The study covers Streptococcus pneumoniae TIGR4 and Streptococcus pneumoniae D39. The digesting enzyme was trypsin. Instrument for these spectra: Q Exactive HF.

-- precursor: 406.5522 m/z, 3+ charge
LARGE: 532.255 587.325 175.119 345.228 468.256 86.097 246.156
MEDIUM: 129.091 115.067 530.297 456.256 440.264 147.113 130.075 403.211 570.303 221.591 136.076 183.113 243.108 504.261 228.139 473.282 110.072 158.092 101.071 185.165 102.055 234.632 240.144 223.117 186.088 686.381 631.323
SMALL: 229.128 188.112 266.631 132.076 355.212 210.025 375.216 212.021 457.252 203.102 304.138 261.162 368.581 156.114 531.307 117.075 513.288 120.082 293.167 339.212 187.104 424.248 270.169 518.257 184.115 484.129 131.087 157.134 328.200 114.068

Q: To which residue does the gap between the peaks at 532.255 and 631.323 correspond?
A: The residue matching the gap of 99.068 is valine (V), residue mass 99.068.

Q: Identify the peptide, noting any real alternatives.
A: M[Oxidation]RVEVGGQVAR
Est. probability: 99%
Other possibilities: none close

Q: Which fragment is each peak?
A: 175.119 y1 | 246.156 y2 | 345.228 y3 | 473.282 y4 | 587.325 y6 | 403.211 b3 | 532.255 b4 | 266.631 b4^2+ | 631.323 b5 | 158.092 y1-NH3 | 229.128 y2-NH3 | 115.067 y2-NH3^2+ | 328.200 y3-NH3 | 456.256 y4-NH3 | 570.303 y6-NH3 | 240.144 b2-CH4SO | 339.212 b3-CH4SO | 468.256 b4-CH4SO | 375.216 a3 | 504.261 a4 | 186.088 internal GQ | 243.108 internal GGQ | 101.071 Imm-Q | 102.055 Imm-E

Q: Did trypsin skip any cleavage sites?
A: 1 (after R2).

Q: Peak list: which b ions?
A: b3, b4 and b5.

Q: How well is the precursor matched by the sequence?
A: The calculated m/z comes out at 406.5522, for an error of +0.1 ppm.